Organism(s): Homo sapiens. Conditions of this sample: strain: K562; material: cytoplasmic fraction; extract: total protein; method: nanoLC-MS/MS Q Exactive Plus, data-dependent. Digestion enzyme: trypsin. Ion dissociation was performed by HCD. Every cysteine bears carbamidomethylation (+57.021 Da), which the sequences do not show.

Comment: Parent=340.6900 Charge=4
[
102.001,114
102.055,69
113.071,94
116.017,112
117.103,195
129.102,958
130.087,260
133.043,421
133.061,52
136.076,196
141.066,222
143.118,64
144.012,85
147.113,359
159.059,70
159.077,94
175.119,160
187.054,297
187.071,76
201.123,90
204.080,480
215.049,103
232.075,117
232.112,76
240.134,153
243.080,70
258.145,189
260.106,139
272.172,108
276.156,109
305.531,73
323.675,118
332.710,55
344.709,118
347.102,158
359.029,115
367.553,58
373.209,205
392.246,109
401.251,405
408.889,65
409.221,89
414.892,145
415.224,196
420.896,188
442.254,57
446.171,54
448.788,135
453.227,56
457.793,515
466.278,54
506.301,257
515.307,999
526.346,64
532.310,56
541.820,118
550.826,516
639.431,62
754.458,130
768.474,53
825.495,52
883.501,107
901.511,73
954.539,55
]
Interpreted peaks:
m/z 147.113: y1+ +K
m/z 276.156: y2+ +E
m/z 532.310: y5+ +GAK
m/z 344.709: y6++ +R
m/z 401.251: y7++ +I
m/z 457.793: y8++ +L
m/z 305.531: y8+++
m/z 515.307: y9++ +D
m/z 550.826: y10++ +A
m/z 367.553: y10+++
m/z 420.896: y11+++ +C
m/z 260.106: b2+ +VC
m/z 446.171: b4+ +AD
m/z 129.102: y1-H2O+
m/z 130.087: y1-NH3+
m/z 258.145: y2-H2O+
m/z 392.246: y7-H2O++
m/z 448.788: y8-H2O++
m/z 506.301: y9-H2O++
m/z 541.820: y10-H2O++
m/z 232.112: a2+
m/z 159.077: int. AD-CO
m/z 187.071: int. AD
m/z 204.080: int. CA-CO
m/z 232.075: int. CA
m/z 347.102: int. CAD
m/z 102.055: immonium E
m/z 133.043: immonium C(cam)
What it could be:
* VCADLIRGAKEK [99%]
Mods: only the fixed ones | Molecular formula: C57H102N18O18S | Calculated monoisotopic mass: 1358.7340 Da | Matched intensity: 64% | Backbone bonds with an ion: 9 of 11